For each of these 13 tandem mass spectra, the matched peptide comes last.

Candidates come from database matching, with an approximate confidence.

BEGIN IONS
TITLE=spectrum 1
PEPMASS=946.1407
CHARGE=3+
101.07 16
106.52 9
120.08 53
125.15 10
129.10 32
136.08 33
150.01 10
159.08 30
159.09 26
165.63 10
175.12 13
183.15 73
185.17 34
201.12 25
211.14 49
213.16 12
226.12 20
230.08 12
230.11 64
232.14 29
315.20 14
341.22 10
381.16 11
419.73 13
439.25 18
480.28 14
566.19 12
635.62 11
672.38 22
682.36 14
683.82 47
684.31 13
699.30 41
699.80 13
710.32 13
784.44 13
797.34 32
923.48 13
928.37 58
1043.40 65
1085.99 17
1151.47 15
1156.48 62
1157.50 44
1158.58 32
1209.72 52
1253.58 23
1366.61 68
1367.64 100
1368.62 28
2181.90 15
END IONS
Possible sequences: {"SAAISSKPLSLAESGAPILDMSFSEDGR": 0.90}
Modifications: none | Explained intensity: 39% | Species: Trypanosoma brucei
Fragment annotation:
m/z 175.12: y1
m/z 232.14: y2
m/z 710.32: y6
m/z 797.34: y7
m/z 928.37: y8
m/z 1043.40: y9
m/z 1156.48: y10
m/z 1366.61: y12
m/z 683.82: y12 2+
m/z 159.08: b2
m/z 230.11: b3
m/z 419.73: b9-NH3 2+
m/z 226.12: internal GAP
m/z 120.08: Imm-F

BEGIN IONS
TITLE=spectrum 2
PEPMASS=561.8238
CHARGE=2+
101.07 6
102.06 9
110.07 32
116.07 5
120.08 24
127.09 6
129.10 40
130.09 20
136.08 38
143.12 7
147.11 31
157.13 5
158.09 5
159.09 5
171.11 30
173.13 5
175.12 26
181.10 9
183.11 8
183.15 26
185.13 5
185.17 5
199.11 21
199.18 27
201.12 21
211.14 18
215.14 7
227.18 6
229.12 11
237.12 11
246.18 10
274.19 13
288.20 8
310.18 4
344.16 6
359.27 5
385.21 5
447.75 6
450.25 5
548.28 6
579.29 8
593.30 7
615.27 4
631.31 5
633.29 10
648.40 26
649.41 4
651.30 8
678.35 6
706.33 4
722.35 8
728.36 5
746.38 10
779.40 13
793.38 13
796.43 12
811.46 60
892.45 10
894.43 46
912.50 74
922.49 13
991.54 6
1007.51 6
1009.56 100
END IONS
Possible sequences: {"LPTYSTTLVK": 0.99}
Modifications: none | Explained intensity: 55% | Species: Trypanosoma brucei
Fragment annotation:
m/z 147.11: y1
m/z 246.18: y2
m/z 359.27: y3
m/z 648.40: y6
m/z 811.46: y7
m/z 912.50: y8
m/z 1009.56: y9
m/z 211.14: b2
m/z 129.10: y1-H2O
m/z 130.09: y1-NH3
m/z 447.75: y8-H2O 2+
m/z 991.54: y9-H2O
m/z 746.38: b7-H2O
m/z 183.15: a2
m/z 171.11: internal PT-CO
m/z 181.10: internal PT-H2O
m/z 199.11: internal PT
m/z 215.14: internal TL
m/z 651.30: internal PTYSTT
m/z 136.08: Imm-Y

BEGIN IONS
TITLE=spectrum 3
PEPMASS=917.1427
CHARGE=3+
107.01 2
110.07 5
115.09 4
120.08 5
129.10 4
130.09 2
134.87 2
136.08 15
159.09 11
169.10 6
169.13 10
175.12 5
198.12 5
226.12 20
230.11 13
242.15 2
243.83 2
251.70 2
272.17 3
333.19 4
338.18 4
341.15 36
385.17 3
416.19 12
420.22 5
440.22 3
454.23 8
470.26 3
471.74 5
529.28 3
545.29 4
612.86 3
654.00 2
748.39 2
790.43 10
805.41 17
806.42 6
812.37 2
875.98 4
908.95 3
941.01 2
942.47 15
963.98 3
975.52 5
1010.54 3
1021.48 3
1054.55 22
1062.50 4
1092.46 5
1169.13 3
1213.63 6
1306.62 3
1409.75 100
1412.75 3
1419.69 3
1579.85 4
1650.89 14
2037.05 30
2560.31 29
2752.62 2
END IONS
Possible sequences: {"TSPQDLASAEVAGLPVSALHGTNISTGR": 0.90}
Modifications: none | Explained intensity: 66% | Species: Trypanosoma brucei
Fragment annotation:
m/z 175.12: y1
m/z 333.19: y3
m/z 420.22: y4
m/z 748.39: y7
m/z 805.41: y8
m/z 942.47: y9
m/z 471.74: y9 2+
m/z 1213.63: y12
m/z 1409.75: y14
m/z 1579.85: y16
m/z 790.43: y16 2+
m/z 1650.89: y17
m/z 975.52: y20 2+
m/z 2037.05: y21
m/z 1054.55: y22 2+
m/z 1010.54: y21-NH3 2+
m/z 1419.69: b15-H2O
m/z 963.98: b20-H2O 2+
m/z 198.12: internal PQ-CO
m/z 226.12: internal PQ
m/z 230.11: internal ASA
m/z 242.15: internal AGL
m/z 341.15: internal PQD
m/z 454.23: internal PQDL
m/z 110.07: Imm-H

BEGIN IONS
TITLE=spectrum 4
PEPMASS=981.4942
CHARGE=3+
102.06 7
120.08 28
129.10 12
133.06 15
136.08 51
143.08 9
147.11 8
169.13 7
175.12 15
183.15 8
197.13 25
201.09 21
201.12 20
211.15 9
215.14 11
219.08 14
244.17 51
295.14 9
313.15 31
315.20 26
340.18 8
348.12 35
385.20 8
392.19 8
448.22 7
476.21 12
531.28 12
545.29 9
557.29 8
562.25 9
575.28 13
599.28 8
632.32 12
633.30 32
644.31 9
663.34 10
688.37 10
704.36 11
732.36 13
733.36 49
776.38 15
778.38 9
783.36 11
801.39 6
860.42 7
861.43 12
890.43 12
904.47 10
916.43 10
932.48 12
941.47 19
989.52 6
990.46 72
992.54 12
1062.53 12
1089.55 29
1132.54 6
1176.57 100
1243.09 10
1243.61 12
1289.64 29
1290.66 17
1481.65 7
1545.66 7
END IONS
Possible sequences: {"SMELTGLSIFPSQYVLSVEQTTTDAPK": 0.99}
Modifications: none | Explained intensity: 64% | Species: Trypanosoma brucei
Fragment annotation:
m/z 147.11: y1
m/z 244.17: y2
m/z 315.20: y3
m/z 531.28: y5
m/z 632.32: y6
m/z 733.36: y7
m/z 861.43: y8
m/z 990.46: y9
m/z 1089.55: y10
m/z 1176.57: y11
m/z 1289.64: y12
m/z 219.08: b2
m/z 348.12: b3
m/z 562.25: b5
m/z 732.36: b7
m/z 932.48: b9
m/z 129.10: y1-H2O
m/z 801.39: b8-H2O
m/z 197.13: internal LT-H2O
m/z 201.12: internal LS
m/z 215.14: internal LT
m/z 295.14: internal PSQ-H2O
m/z 313.15: internal PSQ
m/z 476.21: internal PSQY
m/z 688.37: internal PSQYVL
m/z 102.06: Imm-E
m/z 120.08: Imm-F
m/z 136.08: Imm-Y

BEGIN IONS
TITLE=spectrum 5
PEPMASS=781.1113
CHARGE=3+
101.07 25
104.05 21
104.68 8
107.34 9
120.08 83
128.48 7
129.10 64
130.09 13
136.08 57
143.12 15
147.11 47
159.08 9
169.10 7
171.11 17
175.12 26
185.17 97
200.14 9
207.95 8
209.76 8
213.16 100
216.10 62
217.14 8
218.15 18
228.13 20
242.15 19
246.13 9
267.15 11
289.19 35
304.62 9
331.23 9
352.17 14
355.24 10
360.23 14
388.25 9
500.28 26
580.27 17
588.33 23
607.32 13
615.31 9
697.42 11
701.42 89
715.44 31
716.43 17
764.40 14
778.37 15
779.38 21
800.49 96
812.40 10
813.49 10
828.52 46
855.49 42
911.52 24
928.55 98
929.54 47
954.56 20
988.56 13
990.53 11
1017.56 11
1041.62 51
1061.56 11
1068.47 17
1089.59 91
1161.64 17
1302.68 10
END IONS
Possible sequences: {"LKVDQLSAVSQMIQVIQEAIK": 0.98}
Modifications: none | Explained intensity: 41%
Fragment annotation:
m/z 147.11: y1
m/z 331.23: y3
m/z 588.33: y5
m/z 701.42: y6
m/z 800.49: y7
m/z 928.55: y8
m/z 1041.62: y9
m/z 697.42: b6
m/z 855.49: b8
m/z 954.56: b9
m/z 129.10: y1-H2O
m/z 130.09: y1-NH3
m/z 911.52: y8-NH3
m/z 1089.59: b20-NH3 2+
m/z 101.07: Imm-Q
m/z 104.05: Imm-M

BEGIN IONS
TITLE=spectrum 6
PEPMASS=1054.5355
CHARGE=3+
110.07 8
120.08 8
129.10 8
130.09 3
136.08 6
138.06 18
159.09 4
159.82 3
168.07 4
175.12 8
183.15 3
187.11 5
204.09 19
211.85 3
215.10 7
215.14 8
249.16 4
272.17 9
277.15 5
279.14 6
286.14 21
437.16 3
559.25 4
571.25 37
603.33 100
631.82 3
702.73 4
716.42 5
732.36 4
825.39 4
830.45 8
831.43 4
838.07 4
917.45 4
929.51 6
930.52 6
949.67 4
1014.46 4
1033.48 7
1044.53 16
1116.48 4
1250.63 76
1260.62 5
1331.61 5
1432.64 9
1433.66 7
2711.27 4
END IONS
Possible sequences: {"YLLSGNQVAQLNVENLM[+15.9949]DVDVNIPSFPR": 0.90}
Modifications: oxidation on M17 | Explained intensity: 37% | Species: Trypanosoma brucei
Fragment annotation:
m/z 175.12: y1
m/z 272.17: y2
m/z 603.33: y5
m/z 716.42: y6
m/z 830.45: y7
m/z 929.51: y8
m/z 1044.53: y9
m/z 277.15: b2
m/z 249.16: a2
m/z 120.08: Imm-F
m/z 136.08: Imm-Y
m/z 930.52: y8 isotope

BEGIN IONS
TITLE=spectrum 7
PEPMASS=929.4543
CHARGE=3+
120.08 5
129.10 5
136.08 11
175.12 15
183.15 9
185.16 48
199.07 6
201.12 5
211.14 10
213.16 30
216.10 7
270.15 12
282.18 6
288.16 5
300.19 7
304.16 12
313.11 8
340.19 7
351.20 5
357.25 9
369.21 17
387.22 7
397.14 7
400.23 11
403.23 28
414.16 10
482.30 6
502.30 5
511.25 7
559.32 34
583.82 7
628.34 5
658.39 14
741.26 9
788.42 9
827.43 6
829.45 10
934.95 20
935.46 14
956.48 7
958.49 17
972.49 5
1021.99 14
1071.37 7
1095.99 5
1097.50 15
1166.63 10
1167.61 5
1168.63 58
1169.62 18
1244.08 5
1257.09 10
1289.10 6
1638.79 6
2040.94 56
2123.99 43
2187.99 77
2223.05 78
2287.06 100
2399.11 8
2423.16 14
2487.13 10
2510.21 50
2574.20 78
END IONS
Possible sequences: {"VLSSIVM[+15.9949]GDTEERETTSFSTSLPQR": 0.99}
Modifications: oxidation on M7 | Explained intensity: 65% | Species: Trypanosoma brucei
Fragment annotation:
m/z 175.12: y1
m/z 400.23: y3
m/z 351.20: y6 2+
m/z 788.42: y7
m/z 1638.79: y14
m/z 934.95: y16 2+
m/z 2040.94: y18
m/z 2187.99: y19
m/z 2287.06: y20
m/z 2487.13: y22
m/z 1244.08: y22 2+
m/z 2574.20: y23
m/z 213.16: b2
m/z 300.19: b3
m/z 387.22: b4
m/z 2123.99: y19-CH4SO
m/z 2223.05: y20-CH4SO
m/z 2423.16: y22-CH4SO
m/z 2510.21: y23-CH4SO
m/z 282.18: b3-H2O
m/z 369.21: b4-H2O
m/z 482.30: b5-H2O
m/z 185.16: a2
m/z 183.15: internal LP-CO
m/z 201.12: internal LS
m/z 211.14: internal LP
m/z 270.15: internal LSS-H2O
m/z 288.16: internal LSS
m/z 120.08: Imm-F

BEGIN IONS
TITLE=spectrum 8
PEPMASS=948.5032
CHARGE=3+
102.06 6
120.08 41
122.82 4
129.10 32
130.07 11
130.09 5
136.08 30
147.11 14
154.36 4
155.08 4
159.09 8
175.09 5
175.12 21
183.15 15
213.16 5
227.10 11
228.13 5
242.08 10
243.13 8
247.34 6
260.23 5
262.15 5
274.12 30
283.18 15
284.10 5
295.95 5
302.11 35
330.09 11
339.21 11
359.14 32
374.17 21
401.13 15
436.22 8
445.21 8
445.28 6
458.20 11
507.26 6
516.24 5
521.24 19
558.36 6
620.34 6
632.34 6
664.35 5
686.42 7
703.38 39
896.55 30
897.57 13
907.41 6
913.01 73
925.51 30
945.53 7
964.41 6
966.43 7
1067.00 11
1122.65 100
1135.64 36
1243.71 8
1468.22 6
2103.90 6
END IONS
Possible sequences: {"DWGVDVFTVPGKGYSLPEPIQLLNAK": 0.90}
Modifications: none | Explained intensity: 57% | Species: Escherichia coli
Fragment annotation:
m/z 147.11: y1
m/z 445.28: y4
m/z 558.36: y5
m/z 686.42: y6
m/z 896.55: y8
m/z 1122.65: y10
m/z 913.01: y17 2+
m/z 302.11: b2
m/z 359.14: b3
m/z 458.20: b4
m/z 129.10: y1-H2O
m/z 130.09: y1-NH3
m/z 284.10: b2-H2O
m/z 274.12: a2
m/z 155.08: internal PG
m/z 227.10: internal PE
m/z 228.13: internal LN
m/z 283.18: internal PGK
m/z 339.21: internal PIQ
m/z 102.06: Imm-E
m/z 120.08: Imm-F
m/z 136.08: Imm-Y
m/z 159.09: Imm-W

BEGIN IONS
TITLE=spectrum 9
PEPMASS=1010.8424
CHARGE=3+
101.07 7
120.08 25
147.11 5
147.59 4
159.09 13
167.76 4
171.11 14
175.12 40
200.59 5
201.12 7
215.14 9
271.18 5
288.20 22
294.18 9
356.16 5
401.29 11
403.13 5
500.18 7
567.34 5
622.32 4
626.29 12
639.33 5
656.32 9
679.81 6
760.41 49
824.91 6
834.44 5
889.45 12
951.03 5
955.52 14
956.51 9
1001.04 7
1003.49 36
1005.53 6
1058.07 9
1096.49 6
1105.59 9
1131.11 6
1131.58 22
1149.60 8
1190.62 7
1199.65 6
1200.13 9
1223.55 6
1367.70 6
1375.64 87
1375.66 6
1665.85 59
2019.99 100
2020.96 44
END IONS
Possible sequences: {"GLLNTSALTTLILDDNPM[+15.9949]QNEGC[+57.0215]AAILR": 0.90}
Modifications: oxidation on M18 and carbamidomethylation on C23 | Explained intensity: 44% | Species: Trypanosoma brucei
Fragment annotation:
m/z 175.12: y1
m/z 288.20: y2
m/z 401.29: y3
m/z 760.41: y7
m/z 889.45: y8
m/z 1003.49: y9
m/z 1131.58: y10
m/z 1375.64: y12
m/z 171.11: b2
m/z 271.18: y2-NH3
m/z 679.81: y12-NH3 2+
m/z 639.33: b7-H2O
m/z 955.52: b10-NH3
m/z 215.14: internal LT
m/z 101.07: Imm-Q

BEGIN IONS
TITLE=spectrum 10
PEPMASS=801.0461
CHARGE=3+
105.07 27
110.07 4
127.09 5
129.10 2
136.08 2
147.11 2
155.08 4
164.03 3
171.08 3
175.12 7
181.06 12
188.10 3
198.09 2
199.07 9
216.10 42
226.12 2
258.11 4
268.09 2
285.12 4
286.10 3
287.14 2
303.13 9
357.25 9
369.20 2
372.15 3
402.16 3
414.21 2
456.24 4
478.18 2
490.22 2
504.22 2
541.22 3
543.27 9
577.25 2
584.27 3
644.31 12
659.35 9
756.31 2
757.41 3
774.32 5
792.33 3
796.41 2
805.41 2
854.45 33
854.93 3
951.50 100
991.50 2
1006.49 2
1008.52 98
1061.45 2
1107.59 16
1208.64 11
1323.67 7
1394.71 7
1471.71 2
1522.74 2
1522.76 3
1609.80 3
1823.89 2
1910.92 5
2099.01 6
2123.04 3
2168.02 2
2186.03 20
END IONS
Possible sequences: {"SQSSTSDVSGAADTVGPPLTSSGHR": 0.99}
Modifications: none | Explained intensity: 81% | Species: Trypanosoma brucei
Fragment annotation:
m/z 175.12: y1
m/z 369.20: y3
m/z 456.24: y4
m/z 543.27: y5
m/z 644.31: y6
m/z 854.45: y8
m/z 951.50: y9
m/z 1008.52: y10
m/z 1107.59: y11
m/z 1208.64: y12
m/z 1323.67: y13
m/z 1394.71: y14
m/z 1522.76: y16
m/z 1609.80: y17
m/z 805.41: y17 2+
m/z 854.93: y18 2+
m/z 1823.89: y19
m/z 1910.92: y20
m/z 1006.49: y21 2+
m/z 2099.01: y22
m/z 2186.03: y23
m/z 216.10: b2
m/z 303.13: b3
m/z 792.33: b8
m/z 991.50: y10-NH3
m/z 2168.02: y23-H2O
m/z 198.09: b2-H2O
m/z 199.07: b2-NH3
m/z 285.12: b3-H2O
m/z 286.10: b3-NH3
m/z 372.15: b4-H2O
m/z 774.32: b8-H2O
m/z 1061.45: b12-NH3
m/z 188.10: a2
m/z 127.09: internal GP-CO
m/z 155.08: internal GP
m/z 258.11: internal AAD
m/z 287.14: internal SGAA
m/z 110.07: Imm-H

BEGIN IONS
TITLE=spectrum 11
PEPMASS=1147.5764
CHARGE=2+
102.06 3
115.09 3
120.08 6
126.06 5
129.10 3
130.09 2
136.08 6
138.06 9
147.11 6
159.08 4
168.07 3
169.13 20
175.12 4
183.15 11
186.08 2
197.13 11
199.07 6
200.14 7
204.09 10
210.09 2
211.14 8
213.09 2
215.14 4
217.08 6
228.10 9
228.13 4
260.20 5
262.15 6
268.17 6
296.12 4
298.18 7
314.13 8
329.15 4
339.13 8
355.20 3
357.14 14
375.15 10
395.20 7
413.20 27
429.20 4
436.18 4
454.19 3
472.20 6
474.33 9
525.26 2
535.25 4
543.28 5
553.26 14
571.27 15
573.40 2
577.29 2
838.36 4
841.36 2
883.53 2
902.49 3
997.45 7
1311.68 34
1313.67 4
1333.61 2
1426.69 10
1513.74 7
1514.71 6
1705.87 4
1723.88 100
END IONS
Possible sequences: {"ASSEPVPLSDPDSEYFVTLIK": 0.99}
Modifications: none | Explained intensity: 74% | Species: Trypanosoma brucei
Fragment annotation:
m/z 147.11: y1
m/z 260.20: y2
m/z 474.33: y4
m/z 573.40: y5
m/z 883.53: y7
m/z 1311.68: y11
m/z 1513.74: y13
m/z 1723.88: y15
m/z 159.08: b2
m/z 375.15: b4
m/z 472.20: b5
m/z 571.27: b6
m/z 129.10: y1-H2O
m/z 130.09: y1-NH3
m/z 1705.87: y15-H2O
m/z 228.10: b3-H2O
m/z 357.14: b4-H2O
m/z 454.19: b5-H2O
m/z 553.26: b6-H2O
m/z 543.28: a6
m/z 169.13: internal PV-CO
m/z 183.15: internal PL-CO
m/z 197.13: internal PV
m/z 199.07: internal SE-H2O
m/z 211.14: internal PL
m/z 213.09: internal DP
m/z 215.14: internal TL
m/z 217.08: internal SE
m/z 296.12: internal SEP-H2O
m/z 298.18: internal PLS
m/z 314.13: internal SEP
m/z 413.20: internal SEPV
m/z 102.06: Imm-E
m/z 120.08: Imm-F
m/z 136.08: Imm-Y

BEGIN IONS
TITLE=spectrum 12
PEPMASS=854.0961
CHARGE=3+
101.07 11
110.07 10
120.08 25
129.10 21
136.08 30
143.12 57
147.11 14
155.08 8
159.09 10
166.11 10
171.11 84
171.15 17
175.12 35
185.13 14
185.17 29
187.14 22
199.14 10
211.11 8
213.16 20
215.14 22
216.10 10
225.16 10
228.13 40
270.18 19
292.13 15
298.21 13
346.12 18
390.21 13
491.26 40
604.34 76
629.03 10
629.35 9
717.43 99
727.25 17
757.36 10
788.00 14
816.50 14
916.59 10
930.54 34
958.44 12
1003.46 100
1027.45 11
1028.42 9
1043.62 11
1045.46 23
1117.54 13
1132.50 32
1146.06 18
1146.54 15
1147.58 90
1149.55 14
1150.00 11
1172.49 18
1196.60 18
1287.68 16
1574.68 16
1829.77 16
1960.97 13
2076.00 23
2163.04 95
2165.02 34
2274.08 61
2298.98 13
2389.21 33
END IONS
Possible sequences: {"AVVQSDEEEASKDELNVIITSQR": 0.99}
Modifications: none | Explained intensity: 53% | Species: Trypanosoma brucei
Fragment annotation:
m/z 175.12: y1
m/z 390.21: y3
m/z 491.26: y4
m/z 604.34: y5
m/z 717.43: y6
m/z 816.50: y7
m/z 930.54: y8
m/z 1043.62: y9
m/z 1960.97: y17
m/z 2076.00: y18
m/z 2163.04: y19
m/z 1146.06: y20 2+
m/z 171.11: b2
m/z 270.18: b3
m/z 2274.08: y20-NH3
m/z 143.12: a2
m/z 171.15: internal VV-CO
m/z 185.17: internal VI-CO
m/z 187.14: internal IT-CO
m/z 199.14: internal VV
m/z 213.16: internal VI
m/z 215.14: internal IT
m/z 216.10: internal QS
m/z 228.13: internal VQ
m/z 101.07: Imm-Q

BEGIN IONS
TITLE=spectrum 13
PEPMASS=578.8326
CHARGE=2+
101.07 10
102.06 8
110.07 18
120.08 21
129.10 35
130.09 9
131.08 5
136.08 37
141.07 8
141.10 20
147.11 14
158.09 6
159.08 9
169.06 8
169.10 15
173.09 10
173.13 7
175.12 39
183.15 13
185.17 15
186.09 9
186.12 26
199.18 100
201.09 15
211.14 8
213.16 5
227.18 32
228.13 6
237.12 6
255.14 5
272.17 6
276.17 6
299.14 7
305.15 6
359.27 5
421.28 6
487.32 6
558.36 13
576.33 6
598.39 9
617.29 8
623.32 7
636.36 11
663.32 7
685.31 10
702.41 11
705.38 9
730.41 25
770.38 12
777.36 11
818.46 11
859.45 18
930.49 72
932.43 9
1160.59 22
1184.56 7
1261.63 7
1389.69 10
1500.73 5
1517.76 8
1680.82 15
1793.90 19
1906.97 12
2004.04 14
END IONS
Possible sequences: {"LIAEGDAGALVK": 0.99}
Modifications: none | Explained intensity: 36% | Species: Trypanosoma brucei
Fragment annotation:
m/z 147.11: y1
m/z 359.27: y3
m/z 487.32: y5
m/z 558.36: y6
m/z 730.41: y8
m/z 859.45: y9
m/z 930.49: y10
m/z 227.18: b2
m/z 129.10: y1-H2O
m/z 130.09: y1-NH3
m/z 199.18: a2
m/z 102.06: Imm-E

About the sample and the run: The material is from Trypanosoma brucei. The peptides come from proteins digested with trypsin. Data were collected on Q Exactive. Processing: isotope clusters collapsed and converted to charge 1; other peaks left as measured.